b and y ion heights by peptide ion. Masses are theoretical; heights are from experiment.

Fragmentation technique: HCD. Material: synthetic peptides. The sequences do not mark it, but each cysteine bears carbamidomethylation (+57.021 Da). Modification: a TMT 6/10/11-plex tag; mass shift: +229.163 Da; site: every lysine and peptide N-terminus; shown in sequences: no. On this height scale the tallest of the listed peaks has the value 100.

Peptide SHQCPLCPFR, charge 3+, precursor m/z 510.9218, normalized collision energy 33
x=175.119 y=13 [y1]
x=227.634 y=8 [b2^2]
x=290.139 y=2 [y4^2]
x=291.664 y=53 [b3^2]
x=317.202 y=10 [b1]
x=322.187 y=2 [y2]
x=371.679 y=44 [b4^2]
x=395.207 y=18 [y6^2]
x=419.240 y=28 [y3]
x=420.205 y=2 [b5^2]
x=454.261 y=67 [b2]
x=475.223 y=4 [y7^2]
x=476.747 y=6 [b6^2]
x=556.763 y=2 [b7^2]
x=579.271 y=43 [y4]
x=582.320 y=29 [b3]
x=692.355 y=20 [y5]
x=742.350 y=12 [b4]
x=789.408 y=100 [y6]
x=949.438 y=16 [y7]
x=1077.497 y=1 [y8]

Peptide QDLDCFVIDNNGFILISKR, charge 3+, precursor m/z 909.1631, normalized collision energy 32
x=120.081 y=63 [immonium F]
x=175.119 y=33 [y1]
x=310.208 y=7 [y3^2]
x=358.229 y=28 [b1]
x=366.750 y=8 [y4^2]
x=423.292 y=8 [y5^2]
x=473.256 y=68 [b2]
x=479.834 y=8 [y6^2]
x=532.377 y=8 [y2]
x=553.368 y=10 [y7^2]
x=581.879 y=78 [y8^2]
x=586.340 y=25 [b3]
x=619.409 y=28 [y3]
x=638.901 y=10 [y9^2]
x=695.922 y=47 [y10^2]
x=701.367 y=98 [b4]
x=732.493 y=25 [y4]
x=753.435 y=10 [y11^2]
x=809.978 y=10 [y12^2]
x=845.577 y=38 [y5]
x=859.512 y=12 [y13^2]
x=861.397 y=73 [b5]
x=933.046 y=5 [y14^2]
x=958.661 y=28 [y6]
x=1008.466 y=100 [b6]
x=1013.061 y=13 [y15^2]
x=1070.575 y=7 [y16^2]
x=1105.729 y=13 [y7]
x=1107.534 y=78 [b7]
x=1127.117 y=5 [y17^2]
x=1162.751 y=38 [y8]
x=1184.630 y=7 [y18^2]
x=1220.618 y=22 [b8]
x=1276.185 y=15 [b18^2]
x=1335.645 y=42 [b9]
x=1390.837 y=20 [y10]
x=1449.688 y=5 [b10]
x=1505.864 y=23 [y11]
x=1618.948 y=13 [y12]

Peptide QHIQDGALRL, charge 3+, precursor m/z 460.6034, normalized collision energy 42
x=132.102 y=2 [y1]
x=248.147 y=11 [b2^2]
x=288.203 y=7 [y2]
x=358.229 y=100 [b1]
x=368.719 y=2 [b4^2]
x=401.287 y=5 [y3]
x=426.232 y=1 [b5^2]
x=454.743 y=2 [b6^2]
x=472.324 y=3 [y4]
x=495.288 y=73 [b2]
x=529.346 y=28 [y5]
x=608.372 y=4 [b3]
x=644.373 y=12 [y6]
x=772.431 y=12 [y7]

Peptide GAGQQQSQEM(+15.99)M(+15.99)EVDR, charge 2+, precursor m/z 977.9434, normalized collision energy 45
x=175.119 y=100 [y1]
x=287.192 y=39 [b1]
x=290.146 y=10 [y2]
x=358.229 y=33 [b2]
x=389.214 y=21 [y3]
x=415.250 y=36 [b3]
x=518.257 y=17 [y4]
x=543.309 y=54 [b4]
x=665.292 y=1 [y5]
x=671.367 y=41 [b5]
x=799.426 y=28 [b6]
x=886.458 y=18 [b7]
x=1014.517 y=15 [b8]
x=1143.559 y=7 [b9]